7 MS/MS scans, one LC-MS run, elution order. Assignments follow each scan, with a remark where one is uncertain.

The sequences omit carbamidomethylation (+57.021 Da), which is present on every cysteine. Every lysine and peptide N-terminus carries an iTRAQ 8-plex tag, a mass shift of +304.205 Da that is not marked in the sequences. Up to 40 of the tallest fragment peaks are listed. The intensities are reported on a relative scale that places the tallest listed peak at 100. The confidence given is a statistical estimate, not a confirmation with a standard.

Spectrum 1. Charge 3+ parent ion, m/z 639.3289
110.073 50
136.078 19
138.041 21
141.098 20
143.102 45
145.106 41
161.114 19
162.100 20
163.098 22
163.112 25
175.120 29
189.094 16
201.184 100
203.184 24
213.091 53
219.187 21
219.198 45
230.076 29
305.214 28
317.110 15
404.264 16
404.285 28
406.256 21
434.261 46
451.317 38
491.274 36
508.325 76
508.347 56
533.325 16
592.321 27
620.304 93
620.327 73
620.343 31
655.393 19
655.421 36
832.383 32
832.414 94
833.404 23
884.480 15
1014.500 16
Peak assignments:
mz,ion
406.256,a1
434.261,b1
451.317,y1
491.274,b2
508.347,y2
592.321,a3
620.327,b3
655.421,y3
832.414,b5
884.480,y5
1014.500,b7-H2O
Top candidate: EGEPDLSNN(+0.98)FGK, toss-up; EGEPDLSN(+0.98)NFGK, toss-up; EGEPDLSNNFGK as its M+1 isotope, long shot

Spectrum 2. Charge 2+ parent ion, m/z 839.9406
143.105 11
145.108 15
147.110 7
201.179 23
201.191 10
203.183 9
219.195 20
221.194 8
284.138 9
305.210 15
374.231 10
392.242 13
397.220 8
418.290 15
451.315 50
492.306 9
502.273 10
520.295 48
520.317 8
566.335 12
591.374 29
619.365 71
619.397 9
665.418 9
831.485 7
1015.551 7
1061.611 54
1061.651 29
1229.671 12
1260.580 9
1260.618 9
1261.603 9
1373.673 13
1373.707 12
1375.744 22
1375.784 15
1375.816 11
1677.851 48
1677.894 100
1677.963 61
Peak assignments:
mz,ion
305.210,cleaved tag
418.290,b1
1260.618,y10
1375.744,b9
1677.894,parent
Top candidate: LTIEEEIENQR as its M+1 isotope, long shot; NFSSQSGTDK, long shot
Another sequence also explains some of the peaks.

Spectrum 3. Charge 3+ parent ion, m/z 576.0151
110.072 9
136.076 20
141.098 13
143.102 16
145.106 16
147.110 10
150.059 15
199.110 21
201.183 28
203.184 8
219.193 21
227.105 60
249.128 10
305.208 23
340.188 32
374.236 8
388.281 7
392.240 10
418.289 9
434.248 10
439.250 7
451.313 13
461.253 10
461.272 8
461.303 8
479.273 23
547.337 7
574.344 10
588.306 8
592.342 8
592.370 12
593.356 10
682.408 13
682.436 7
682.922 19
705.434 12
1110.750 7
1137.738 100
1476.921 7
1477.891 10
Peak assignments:
mz,ion
150.059,y1
249.128,y2
340.188,int. PEI
392.240,b1
461.272,b2-H2O
479.273,b2
574.344,b3-H2O
588.306,y5
592.370,b3
682.436,b7(2+)
705.434,b4
1137.738,b5
1476.921,b8
Top candidate: SSILKPEIVM as its M+1 isotope, near certain
PTMs: only the fixed ones
Formula: C64[13C]14H137N17[15N]2O21S
Matched intensity: 39%
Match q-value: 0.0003

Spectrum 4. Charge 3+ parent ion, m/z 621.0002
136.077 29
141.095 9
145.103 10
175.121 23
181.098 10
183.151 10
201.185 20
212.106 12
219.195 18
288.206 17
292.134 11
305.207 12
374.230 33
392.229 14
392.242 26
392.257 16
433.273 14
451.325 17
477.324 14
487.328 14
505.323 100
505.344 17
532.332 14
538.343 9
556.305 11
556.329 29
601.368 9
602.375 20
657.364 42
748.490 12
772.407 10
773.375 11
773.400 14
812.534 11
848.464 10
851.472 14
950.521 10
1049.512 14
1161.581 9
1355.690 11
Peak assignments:
mz,ion
175.121,y1
392.242,b1
477.324,a2
487.328,b2-H2O
505.323,b2
556.329,y5
602.375,b3
657.364,y6
772.407,y7
812.534,b5
1161.581,y10
1355.690,y12
Top candidate: SLPPLFEDTPNAVR as its M+1 isotope, near certain
PTMs: only the fixed ones
Formula: C77[13C]7H134N21[15N]O25
Matched intensity: 44%
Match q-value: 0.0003

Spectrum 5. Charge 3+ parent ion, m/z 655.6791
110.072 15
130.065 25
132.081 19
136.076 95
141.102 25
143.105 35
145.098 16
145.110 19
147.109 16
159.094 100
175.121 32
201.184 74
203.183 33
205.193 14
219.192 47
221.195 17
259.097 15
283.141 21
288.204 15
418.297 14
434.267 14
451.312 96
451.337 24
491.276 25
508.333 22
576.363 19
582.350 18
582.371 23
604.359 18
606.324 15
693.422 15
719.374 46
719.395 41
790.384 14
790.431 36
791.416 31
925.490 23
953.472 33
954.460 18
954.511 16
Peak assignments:
mz,ion
136.076,Y immonium
159.094,W immonium
451.312,y1
491.276,b2
576.363,a3
582.350,y2
604.359,b3
719.395,b4
790.431,b5
925.490,a6
953.472,b6
Top candidate: EGLDAYWGSVMK as its M+1 isotope, near certain
PTMs: only the fixed ones
Formula: C75[13C]14H138N20[15N]2O25S
Matched intensity: 42%
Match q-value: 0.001

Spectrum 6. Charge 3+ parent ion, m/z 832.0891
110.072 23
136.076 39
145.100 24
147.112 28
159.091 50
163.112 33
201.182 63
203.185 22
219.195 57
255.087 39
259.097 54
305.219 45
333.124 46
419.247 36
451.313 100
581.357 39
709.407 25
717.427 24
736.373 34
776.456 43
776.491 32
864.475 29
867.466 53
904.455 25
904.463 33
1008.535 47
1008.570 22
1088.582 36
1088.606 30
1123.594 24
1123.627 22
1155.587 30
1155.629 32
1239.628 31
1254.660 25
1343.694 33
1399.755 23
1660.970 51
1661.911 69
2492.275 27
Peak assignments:
mz,ion
159.091,W immonium
451.313,y1
709.407,y3
717.427,b4
864.475,b5
1008.535,b7
1155.629,b8
1239.628,y7
1254.660,b9
Top candidate: NIGQFSGFVWTENEEK as its M+1 isotope, likely

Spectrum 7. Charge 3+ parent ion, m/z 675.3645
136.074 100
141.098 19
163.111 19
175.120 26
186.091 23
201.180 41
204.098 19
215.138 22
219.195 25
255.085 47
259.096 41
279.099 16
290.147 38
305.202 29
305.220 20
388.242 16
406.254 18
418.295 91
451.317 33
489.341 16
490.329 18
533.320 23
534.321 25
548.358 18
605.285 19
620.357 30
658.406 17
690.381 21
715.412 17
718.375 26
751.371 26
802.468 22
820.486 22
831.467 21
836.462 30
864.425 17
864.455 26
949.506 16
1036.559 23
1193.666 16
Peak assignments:
mz,ion
175.120,y1
290.147,y2
418.295,b1
489.341,b2
605.285,y5
718.375,y6
831.467,y7
Top candidate: IAVSPDGTFLLTVDDR as its M+1 isotope, very likely
PTMs: only the fixed ones
Formula: C83[13C]7H147N22[15N]O29
Matched intensity: 22%
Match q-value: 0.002

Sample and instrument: The origin of the sample is Arachis hypogaea. Proteolytic enzyme: trypsin. Run on TripleTOF 5600.